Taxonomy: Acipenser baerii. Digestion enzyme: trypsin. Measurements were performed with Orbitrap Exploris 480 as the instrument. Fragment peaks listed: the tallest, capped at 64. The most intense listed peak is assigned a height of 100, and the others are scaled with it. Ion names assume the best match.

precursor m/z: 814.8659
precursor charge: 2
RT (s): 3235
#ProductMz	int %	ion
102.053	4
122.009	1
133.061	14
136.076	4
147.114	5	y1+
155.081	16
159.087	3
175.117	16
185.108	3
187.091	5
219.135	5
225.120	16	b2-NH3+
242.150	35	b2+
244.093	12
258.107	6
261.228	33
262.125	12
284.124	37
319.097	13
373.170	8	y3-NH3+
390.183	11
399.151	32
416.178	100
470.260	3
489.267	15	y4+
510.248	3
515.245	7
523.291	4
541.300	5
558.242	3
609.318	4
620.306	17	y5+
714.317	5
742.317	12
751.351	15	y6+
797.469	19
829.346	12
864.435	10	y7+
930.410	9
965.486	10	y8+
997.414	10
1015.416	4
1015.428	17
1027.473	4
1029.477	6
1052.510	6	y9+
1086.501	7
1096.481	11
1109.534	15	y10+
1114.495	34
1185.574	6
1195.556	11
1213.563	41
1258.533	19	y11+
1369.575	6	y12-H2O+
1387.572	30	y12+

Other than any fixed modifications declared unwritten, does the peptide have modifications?
Yes, it carries methylthio (MMTS) blocking on C4.

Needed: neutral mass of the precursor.
Applying (m/z − 1.00728) × 2 yields 1627.717 Da.

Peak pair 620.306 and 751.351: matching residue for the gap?
Delta = 131.045; match: methionine (M) (residue mass 131.040).

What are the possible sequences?
* LQEC(mmts)GSTLMMVQDK [strong, 90%]